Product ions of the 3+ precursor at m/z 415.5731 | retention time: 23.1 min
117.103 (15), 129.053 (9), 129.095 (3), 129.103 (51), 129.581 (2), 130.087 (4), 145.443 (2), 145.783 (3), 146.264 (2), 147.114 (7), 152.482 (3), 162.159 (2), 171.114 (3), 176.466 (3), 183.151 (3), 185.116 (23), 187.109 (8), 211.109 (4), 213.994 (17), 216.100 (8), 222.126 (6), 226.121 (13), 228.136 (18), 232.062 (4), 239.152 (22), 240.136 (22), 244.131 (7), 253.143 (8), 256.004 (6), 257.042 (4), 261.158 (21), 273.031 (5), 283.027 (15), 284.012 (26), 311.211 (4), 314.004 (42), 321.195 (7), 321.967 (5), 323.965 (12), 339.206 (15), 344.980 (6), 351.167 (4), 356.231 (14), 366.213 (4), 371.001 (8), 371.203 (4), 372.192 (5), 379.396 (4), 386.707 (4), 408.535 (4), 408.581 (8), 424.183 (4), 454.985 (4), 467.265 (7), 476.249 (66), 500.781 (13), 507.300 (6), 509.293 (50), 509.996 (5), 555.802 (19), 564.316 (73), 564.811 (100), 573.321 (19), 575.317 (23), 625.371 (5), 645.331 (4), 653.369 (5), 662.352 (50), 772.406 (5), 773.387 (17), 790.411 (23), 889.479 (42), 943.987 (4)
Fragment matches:
m/z 147.114: y1
m/z 261.158: y2
m/z 476.249: y4
m/z 575.317: y5
m/z 662.352: y6
m/z 790.411: y7
m/z 889.479: y8
m/z 509.293: y9^2
m/z 573.321: y10^2
m/z 228.136: b2
m/z 356.231: b3
m/z 129.103: y1-H2O
m/z 130.087: y1-NH3
m/z 244.131: y2-NH3
m/z 371.203: y3-H2O
m/z 372.192: y3-NH3
m/z 645.331: y6-NH3
m/z 772.406: y7-H2O
m/z 773.387: y7-NH3
m/z 386.707: y7-H2O^2
m/z 500.781: y9-NH3^2
m/z 564.316: y10-H2O^2
m/z 564.811: y10-NH3^2
m/z 211.109: b2-NH3
m/z 339.206: b3-NH3
m/z 653.369: b6-NH3
m/z 187.109: int. SV
m/z 216.100: int. QS
Candidate: VQKVQSVSQNK
Confidence: 99%
Mods: none; Mass error: +7.2 ppm; Matched intensity: 63%; Organism: Homo sapiens

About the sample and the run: Sample from Homo sapiens. Digestion protease: trypsin. Fragment ions were generated by HCD.